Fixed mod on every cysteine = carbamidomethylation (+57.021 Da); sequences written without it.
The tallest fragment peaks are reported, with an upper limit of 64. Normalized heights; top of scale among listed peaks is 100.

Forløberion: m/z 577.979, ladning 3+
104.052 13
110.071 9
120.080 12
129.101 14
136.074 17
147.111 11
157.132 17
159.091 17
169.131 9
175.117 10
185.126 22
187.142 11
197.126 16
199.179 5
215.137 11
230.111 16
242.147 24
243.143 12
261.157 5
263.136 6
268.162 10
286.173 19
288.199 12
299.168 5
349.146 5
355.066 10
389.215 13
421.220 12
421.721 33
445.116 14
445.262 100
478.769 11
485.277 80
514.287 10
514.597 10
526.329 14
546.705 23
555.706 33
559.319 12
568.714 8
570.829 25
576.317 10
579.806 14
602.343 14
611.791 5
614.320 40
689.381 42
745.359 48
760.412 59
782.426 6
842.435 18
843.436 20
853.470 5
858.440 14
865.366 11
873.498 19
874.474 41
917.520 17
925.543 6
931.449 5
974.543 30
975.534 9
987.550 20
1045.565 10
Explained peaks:
- 104.05: imm M
- 136.07: imm Y
- 175.12: y1
- 243.14: y4++
- 299.17: GQL internal
- 349.15: YGQ internal
- 485.28: y4
- 526.33: b5
- 614.32: y5
- 745.36: y6
- 858.44: y7
- 874.47: b8
- 987.55: b9
Hits:
* KGQLVYGQLMEPVNR | very likely
PTMs: none
Formula: C76H126N22O22S
Share of listed intensity explained: 27%
Backbone bonds with an ion: 6 of 14
Neutral mass: 1730.915 Da
Order not fixed by the main ion series: K1-V5, Y6-Q8, P12-N14

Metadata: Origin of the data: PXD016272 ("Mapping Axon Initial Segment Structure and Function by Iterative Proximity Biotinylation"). Species of origin: Rattus norvegicus. Conditions of this sample: strain: Sprague-Dawley; material: primary hippocampal neurons; extract: streptavidin pull-down of biotinylated proteins. Digestion was done with trypsin. Peptide fragmentation: HCD.